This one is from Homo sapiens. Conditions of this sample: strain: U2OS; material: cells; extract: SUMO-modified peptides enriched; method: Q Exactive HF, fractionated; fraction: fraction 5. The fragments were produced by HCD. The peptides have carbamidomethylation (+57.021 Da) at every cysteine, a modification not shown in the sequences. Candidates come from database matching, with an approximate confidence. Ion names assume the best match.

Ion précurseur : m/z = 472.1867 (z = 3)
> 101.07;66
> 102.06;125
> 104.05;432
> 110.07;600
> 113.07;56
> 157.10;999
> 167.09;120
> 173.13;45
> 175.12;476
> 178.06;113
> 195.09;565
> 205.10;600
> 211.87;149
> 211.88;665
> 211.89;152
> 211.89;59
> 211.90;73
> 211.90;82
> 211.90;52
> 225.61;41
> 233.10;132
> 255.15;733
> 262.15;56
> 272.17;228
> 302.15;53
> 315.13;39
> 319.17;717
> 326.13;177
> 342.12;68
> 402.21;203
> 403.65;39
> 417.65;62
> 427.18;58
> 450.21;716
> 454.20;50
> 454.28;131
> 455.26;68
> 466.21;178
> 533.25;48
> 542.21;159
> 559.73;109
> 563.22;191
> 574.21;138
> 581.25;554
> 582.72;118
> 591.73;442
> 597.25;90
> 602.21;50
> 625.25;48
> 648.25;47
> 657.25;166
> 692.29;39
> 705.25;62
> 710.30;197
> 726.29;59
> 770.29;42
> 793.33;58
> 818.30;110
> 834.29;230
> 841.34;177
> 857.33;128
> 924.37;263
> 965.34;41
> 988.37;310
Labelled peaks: 175.12 y1+, 262.15 y2+, 319.17 y3+, 450.21 y4+, 225.61 y4++, 581.25 y5+, 710.30 y6+, 841.34 y7+, 988.37 y8+, 563.22 y9++, 591.73 y10++, 657.25 y11++, 233.10 b2+, 427.18 b4+, 574.21 b5+, 705.25 b6+, 834.29 b7+, 417.65 b7++, 965.34 b8+, 302.15 y3-NH3+, 692.29 y6-H2O+, 924.37 y8-CH4SO+, 559.73 y10-CH4SO++, 582.72 y10-H2O++, 625.25 y11-CH4SO++, 648.25 y11-H2O++, 770.29 b7-CH4SO+, 205.10 a2+, 167.09 internal GH-CO, 195.09 internal GH, 326.13 internal MGH, 342.12 internal GHM(+15.99), 102.06 immonium E, 104.05 immonium M, 110.07 immonium H
Top hit: TMGHM(+15.99)MEMMGSR, 0.95
Explained intensity: 63% | Organism: Homo sapiens | Precursor neutral mass: 1413.538 Da | Order not shown by the fragments: none